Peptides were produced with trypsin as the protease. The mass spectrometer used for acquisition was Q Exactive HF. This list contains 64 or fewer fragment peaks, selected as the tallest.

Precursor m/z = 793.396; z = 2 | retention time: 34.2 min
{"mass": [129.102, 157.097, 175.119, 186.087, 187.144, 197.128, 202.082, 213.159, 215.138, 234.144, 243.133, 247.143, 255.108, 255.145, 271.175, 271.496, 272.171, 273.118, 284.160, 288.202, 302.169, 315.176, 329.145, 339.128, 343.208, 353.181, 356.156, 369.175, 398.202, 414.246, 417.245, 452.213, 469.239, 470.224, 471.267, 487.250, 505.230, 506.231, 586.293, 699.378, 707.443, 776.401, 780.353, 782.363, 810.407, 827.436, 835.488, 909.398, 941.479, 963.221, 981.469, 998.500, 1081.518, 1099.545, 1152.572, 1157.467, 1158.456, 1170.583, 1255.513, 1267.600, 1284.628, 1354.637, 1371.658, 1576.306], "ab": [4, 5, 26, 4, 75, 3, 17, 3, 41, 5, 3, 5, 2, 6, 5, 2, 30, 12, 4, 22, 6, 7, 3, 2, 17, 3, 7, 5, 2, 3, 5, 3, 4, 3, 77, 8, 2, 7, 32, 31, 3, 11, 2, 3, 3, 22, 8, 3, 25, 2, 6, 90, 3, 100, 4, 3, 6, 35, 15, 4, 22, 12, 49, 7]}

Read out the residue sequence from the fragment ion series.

The neutral mass calculated from the precursor m/z 793.396 and charge 2+ is 1584.777 Da.

y series, read from the C-terminus, beginning at water plus a proton (19.018):
y1 175.119: +156.101 = R
y2 272.171: +97.052 = P
y3 343.208: +71.037 = A
y4 414.246: +71.038 = A
y5 471.267: +57.021 = G
y6 586.293: +115.026 = D
y7 699.378: +113.085 = L/I
y8 827.436: +128.058 = Q
y9 941.479: +114.043 = N
y10 998.500: +57.021 = G
y11 1099.545: +101.045 = T
y12 1170.583: +71.038 = A
y13 1284.628: +114.045 = N
y14 1371.658: +87.030 = S
Gap from the last y ion to MH+: 214.13 = a gap that could be L/I + T

The b series goes from the N-terminus, and its starting value is a proton (1.007):
b2 215.138: +214.131 = a gap that could be L/I + T
b3 302.169: +87.031 = S
b5 487.250: +185.081 = a gap that could be A + N, or G + Q

These steps get as far as <gap 214.131>SNATGNQLDGAAPR, leaving the gaps open. Each L may be isoleucine.

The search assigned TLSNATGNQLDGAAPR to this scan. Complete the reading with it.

214.131 = TL (calculated 214.132)
Calculated mass 1584.786 Da; observed 1584.777 Da.

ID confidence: 99%
Fragment annotation: 175.119 is y1, 272.171 is y2, 343.208 is y3, 414.246 is y4, 471.267 is y5, 586.293 is y6, 699.378 is y7, 827.436 is y8, 941.479 is y9, 998.500 is y10, 1099.545 is y11, 1170.583 is y12, 1284.628 is y13, 1371.658 is y14, 215.138 is b2, 302.169 is b3, 487.250 is b5, 255.145 is y2-NH3, 810.407 is y8-NH3, 981.469 is y10-NH3, 1152.572 is y12-H2O, 1267.600 is y13-NH3, 1354.637 is y14-NH3, 197.128 is b2-H2O, 284.160 is b3-H2O, 398.202 is b4-H2O, 469.239 is b5-H2O, 470.224 is b5-NH3, 187.144 is a2, 186.087 is internal NA, 202.082 is internal SN, 255.108 is internal SNA-H2O, 273.118 is internal SNA